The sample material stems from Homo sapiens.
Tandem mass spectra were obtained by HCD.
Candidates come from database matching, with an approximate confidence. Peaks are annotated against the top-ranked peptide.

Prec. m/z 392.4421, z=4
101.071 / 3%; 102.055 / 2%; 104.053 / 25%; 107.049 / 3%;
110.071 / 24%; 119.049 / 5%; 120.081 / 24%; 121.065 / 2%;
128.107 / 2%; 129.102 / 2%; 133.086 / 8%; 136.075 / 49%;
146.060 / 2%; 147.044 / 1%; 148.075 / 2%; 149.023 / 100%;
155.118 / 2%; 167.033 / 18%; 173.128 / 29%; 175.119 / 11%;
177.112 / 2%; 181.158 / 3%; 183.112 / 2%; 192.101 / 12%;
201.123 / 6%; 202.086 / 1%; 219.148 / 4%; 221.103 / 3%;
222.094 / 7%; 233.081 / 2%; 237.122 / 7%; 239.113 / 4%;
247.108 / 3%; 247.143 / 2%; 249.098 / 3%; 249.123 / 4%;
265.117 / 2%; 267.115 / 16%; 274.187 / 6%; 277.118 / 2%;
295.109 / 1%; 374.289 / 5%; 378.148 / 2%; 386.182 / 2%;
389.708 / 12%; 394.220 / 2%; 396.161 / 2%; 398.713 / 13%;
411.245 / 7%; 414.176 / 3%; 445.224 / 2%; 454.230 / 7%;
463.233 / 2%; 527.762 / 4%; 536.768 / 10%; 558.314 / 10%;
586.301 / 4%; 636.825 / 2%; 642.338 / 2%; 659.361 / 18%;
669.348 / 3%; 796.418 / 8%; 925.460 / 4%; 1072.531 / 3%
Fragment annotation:
  175.119 y1+
  274.187 y2+
  411.245 y3+
  558.314 y4+
  659.361 y5+
  796.418 y6+
  398.713 y6++
  925.460 y7+
  463.233 y7++
  1072.531 y8+
  536.768 y8++
  586.301 y9++
  636.825 y10++
  295.109 b2+
  396.161 b3+
  394.220 y3-NH3+
  642.338 y5-NH3+
  389.708 y6-H2O++
  454.230 y7-H2O++
  527.762 y8-H2O++
  378.148 b3-H2O+
  267.115 a2+
  173.128 internal TV-CO
  183.112 internal TV-H2O
  201.123 internal TV
  219.148 internal VF-CO
  221.103 internal HT-H2O
  237.122 internal YT-CO
  239.113 internal HT
  247.108 internal YT-H2O
  247.143 internal VF
  249.123 internal TF
  265.117 internal YT
  277.118 internal FE
  386.182 internal HTF
  414.176 internal FEH
  102.055 imm E
  104.053 imm M
  110.071 imm H
  120.081 imm F
  136.075 imm Y
Matches:
#1 MYTVFEHTFHVR - 99%
PTMs: none; Chemical formula: C73H103N19O18S; Calculated monoisotopic mass: 1565.7449 Da; Matched intensity: 64%; Bonds covered: 10 of 11; Order not fixed by the main ion series: M1-Y2